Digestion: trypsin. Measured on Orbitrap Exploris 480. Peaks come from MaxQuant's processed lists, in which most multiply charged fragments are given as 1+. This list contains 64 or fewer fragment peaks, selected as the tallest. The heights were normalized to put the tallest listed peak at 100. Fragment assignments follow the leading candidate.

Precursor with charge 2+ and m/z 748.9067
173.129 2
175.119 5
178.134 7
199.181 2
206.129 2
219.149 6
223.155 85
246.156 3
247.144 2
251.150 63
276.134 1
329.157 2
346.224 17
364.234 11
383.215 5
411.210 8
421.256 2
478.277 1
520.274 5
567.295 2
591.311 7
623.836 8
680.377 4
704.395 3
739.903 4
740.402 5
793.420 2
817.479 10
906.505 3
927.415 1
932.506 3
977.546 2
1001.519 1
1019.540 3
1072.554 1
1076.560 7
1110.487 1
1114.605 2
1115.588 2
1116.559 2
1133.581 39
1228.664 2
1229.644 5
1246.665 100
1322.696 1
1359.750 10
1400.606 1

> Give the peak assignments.
175.12 → y(1)+
223.16 → a(2)+
246.16 → y(2)+
251.15 → b(2)+
346.22 → b(3)-H2O+
364.23 → b(3)+
383.22 → y(3)+
421.26 → b(4)+
478.28 → b(5)+
520.27 → y(4)+
567.30 → y(11)++
591.31 → y(5)+
623.84 → y(12)++
680.38 → y(13)++
704.40 → y(6)+
739.90 → parent-H2O++
740.40 → parent-NH3++
793.42 → b(8)+
817.48 → y(7)+
906.51 → b(9)+
932.51 → y(8)+
977.55 → b(10)+
1001.52 → y(9)-H2O+
1019.54 → y(9)+
1076.56 → y(10)+
1114.61 → b(11)+
1116.56 → y(11)-NH3+
1133.58 → y(11)+
1228.66 → y(12)-H2O+
1229.64 → y(12)-NH3+
1246.67 → y(12)+
1322.70 → b(13)+
1359.75 → y(13)+

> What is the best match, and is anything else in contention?
HIIGGSDLIAHHAR
Certainty: 99%

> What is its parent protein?
Nibrin (NBN, O60934), residues 701 to 714.

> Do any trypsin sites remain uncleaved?
No, none.

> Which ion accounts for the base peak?
The ion at m/z 1246.665 is y(12)+, corresponding to the last 12 residues (IGGSDLIAHHAR), charge 1+.

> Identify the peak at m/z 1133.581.
Peak at m/z 1133.581, assigned y(11)+: the last 11 residues (GGSDLIAHHAR), charge 1+.